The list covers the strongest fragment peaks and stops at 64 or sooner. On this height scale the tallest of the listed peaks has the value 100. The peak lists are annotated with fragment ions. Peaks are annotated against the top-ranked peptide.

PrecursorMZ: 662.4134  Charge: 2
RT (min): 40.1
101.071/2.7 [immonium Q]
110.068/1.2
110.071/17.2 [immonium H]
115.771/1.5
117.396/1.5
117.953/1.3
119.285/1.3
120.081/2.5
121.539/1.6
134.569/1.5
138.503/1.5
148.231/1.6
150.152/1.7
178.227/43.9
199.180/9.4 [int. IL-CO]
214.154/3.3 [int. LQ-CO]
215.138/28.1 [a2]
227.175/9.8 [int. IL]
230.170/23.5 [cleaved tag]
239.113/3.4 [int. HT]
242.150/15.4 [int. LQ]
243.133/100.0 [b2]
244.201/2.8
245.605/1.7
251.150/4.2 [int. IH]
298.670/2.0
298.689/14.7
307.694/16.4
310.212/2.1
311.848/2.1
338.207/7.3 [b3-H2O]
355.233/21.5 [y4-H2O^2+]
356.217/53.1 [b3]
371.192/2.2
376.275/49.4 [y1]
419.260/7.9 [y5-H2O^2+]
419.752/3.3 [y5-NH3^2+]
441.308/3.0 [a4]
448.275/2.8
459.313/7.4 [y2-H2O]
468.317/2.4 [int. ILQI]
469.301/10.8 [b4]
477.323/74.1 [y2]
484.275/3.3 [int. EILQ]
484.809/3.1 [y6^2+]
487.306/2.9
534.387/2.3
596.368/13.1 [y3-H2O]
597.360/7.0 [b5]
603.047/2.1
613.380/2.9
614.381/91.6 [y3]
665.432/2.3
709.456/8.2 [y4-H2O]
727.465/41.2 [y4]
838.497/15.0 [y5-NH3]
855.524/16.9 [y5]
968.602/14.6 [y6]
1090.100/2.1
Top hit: LEILQIHTK[TMT6plex]
Reliability: 99%
Close rivals: none
Modified residues: a TMT 6/10/11-plex tag on K9
Chemical formula: C58[13C]4H107N14[15N]O16
Precursor error: -0.2 ppm
Cleavages seen: 7 of 8
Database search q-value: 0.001
From protein: Transitional endoplasmic reticulum ATPase (Vcp, P46462)
Species: Rattus norvegicus
Neutral mass: 1322.812 Da
Residues the ladder does not order: L1-E2

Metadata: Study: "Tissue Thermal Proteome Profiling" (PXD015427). Species: Rattus norvegicus. The digestion used trypsin. Fragmentation: HCD; instrument: Q Exactive.